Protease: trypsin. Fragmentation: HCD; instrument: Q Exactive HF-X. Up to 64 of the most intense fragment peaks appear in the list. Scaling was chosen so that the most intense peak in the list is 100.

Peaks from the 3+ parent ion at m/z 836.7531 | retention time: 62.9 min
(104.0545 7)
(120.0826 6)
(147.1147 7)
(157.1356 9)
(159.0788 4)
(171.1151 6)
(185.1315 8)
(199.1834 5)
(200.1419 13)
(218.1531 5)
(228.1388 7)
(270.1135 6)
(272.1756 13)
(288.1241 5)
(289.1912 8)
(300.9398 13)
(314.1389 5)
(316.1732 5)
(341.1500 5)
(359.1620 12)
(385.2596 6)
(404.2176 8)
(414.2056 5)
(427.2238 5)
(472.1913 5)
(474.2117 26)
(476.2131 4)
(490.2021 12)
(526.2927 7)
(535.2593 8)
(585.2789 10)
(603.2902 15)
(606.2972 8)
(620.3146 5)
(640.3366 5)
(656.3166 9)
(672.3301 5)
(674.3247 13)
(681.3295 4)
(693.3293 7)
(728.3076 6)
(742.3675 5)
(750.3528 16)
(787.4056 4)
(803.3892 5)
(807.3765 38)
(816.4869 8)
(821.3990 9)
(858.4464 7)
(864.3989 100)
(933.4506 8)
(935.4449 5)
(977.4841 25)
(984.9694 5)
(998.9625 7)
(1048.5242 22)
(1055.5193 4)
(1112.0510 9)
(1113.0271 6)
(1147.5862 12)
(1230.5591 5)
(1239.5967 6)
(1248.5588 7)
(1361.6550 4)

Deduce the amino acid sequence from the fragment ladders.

The 3+ precursor ion, m/z 836.7531, has neutral mass 2507.237 Da.

y series, reading in from the C-terminus, initial value water plus a proton (19.018):
y1 147.1147: +128.0969 = K
y2 218.1531: +71.0384 = A
y3 289.1912: +71.0381 = A
y4 404.2176: +115.0264 = D
y5 535.2593: +131.0417 = M
y6 606.2972: +71.0379 = A
y7 693.3293: +87.0321 = S
y8 750.3528: +57.0235 = G
y9 807.3765: +57.0237 = G
y10 864.3989: +57.0224 = G
y11 977.4841: +113.0852 = L/I
y12 1048.5242: +71.0401 = A
y13 1147.5862: +99.0620 = V
Going from the last y ion to the whole peptide (MH+): 1360.66 = residues left unassigned

In the b series, reading runs from the N-terminus and begins at a proton (1.007):
b2 159.0788: +158.0715 = a gap consistent with A + S, or G + T
b3 288.1241: +129.0453 = E
b4 359.1620: +71.0379 = A
b5 490.2021: +131.0401 = M
b6 603.2902: +113.0881 = L/I
b7 674.3247: +71.0345 = A
b8 821.3990: +147.0743 = F
b9 935.4449: +114.0459 = N
b 1248.5588: +313.1139 = residues left unassigned
b 1361.6550: +113.0962 = L/I

Result: {158.0715}EAMLAFN{313.1139}LVALGGGSAMDAAK, incomplete where a mass is shown. L is written for L/I.

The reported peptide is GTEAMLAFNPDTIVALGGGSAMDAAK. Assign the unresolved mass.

GT weighs 158.069, for the gap of 158.0715.
PDT weighs 313.127, for the gap of 313.1139.
The peptide's calculated mass is 2507.204 Da.

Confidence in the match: 99%
Annotated peaks:
- y10, 864.3989
- y9, 807.3765
- y11, 977.4841
- y12, 1048.5242
- y8, 750.3528
- b6, 603.2902
- y2-H2O, 200.1419
- b7, 674.3247
- y13, 1147.5862
- b4, 359.1620
- b5, 490.2021
- b6-H2O, 585.2789
- internal LA-CO, 157.1356
- b8, 821.3990
- b7-H2O, 656.3166
- y6, 606.2972
- internal LA, 185.1315
- y5, 535.2593
- y4, 404.2176
- y3, 289.1912
- internal LGG, 228.1388
- y7, 693.3293
- y1, 147.1147
- M immonium, 104.0545
- internal PDTIV, 526.2927
- b12, 1248.5588
- F immonium, 120.0826
- b3-H2O, 270.1135
- internal VA, 171.1151
- y2, 218.1531
- internal PDTI, 427.2238
- b5-H2O, 472.1913
- b9, 935.4449
- b8-H2O, 803.3892
- b3, 288.1241
- internal PDT, 314.1389
- internal AML, 316.1732
- b4-H2O, 341.1500
- b12-H2O, 1230.5591
- b13, 1361.6550
- b2, 159.0788
- y17++, 787.4056